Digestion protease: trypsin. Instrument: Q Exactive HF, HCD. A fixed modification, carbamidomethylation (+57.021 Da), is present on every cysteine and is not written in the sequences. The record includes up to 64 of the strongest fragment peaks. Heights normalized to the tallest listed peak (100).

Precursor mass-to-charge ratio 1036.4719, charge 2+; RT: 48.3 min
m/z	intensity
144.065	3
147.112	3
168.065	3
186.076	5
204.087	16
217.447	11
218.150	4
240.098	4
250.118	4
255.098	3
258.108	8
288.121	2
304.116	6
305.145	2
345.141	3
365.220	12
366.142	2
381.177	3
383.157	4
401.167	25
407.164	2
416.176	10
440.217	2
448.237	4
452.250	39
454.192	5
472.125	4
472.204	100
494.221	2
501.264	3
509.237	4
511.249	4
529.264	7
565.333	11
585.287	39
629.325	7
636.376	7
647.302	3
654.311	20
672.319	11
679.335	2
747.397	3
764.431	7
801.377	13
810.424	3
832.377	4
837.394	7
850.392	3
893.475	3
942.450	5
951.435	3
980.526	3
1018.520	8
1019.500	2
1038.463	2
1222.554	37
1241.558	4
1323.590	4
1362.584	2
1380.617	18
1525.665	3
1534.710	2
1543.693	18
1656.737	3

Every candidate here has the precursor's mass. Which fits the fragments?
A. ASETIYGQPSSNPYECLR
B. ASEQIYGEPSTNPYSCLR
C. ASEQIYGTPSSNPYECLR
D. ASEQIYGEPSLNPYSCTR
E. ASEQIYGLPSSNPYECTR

ASEQIYGTPSSNPYECLR, labeled C. Per candidate, the matched b and y ions number 7 for A, 8 for B, 13 for C, 7 for D and 7 for E.

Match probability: 99%
Fragment assignments:
m/z 288.121: b3
m/z 345.141: internal SEQ
m/z 416.176: b4
m/z 448.237: y3
m/z 501.264: a5
m/z 511.249: b5-H2O
m/z 529.264: b5
m/z 832.377: b8-H2O
m/z 837.394: y6
m/z 850.392: b8
m/z 951.435: y7
m/z 1038.463: y8
m/z 1222.554: y10
m/z 1323.590: y11
m/z 1362.584: y12-H2O
m/z 1380.617: y12
m/z 1525.665: y13-H2O
m/z 1543.693: y13
m/z 1656.737: y14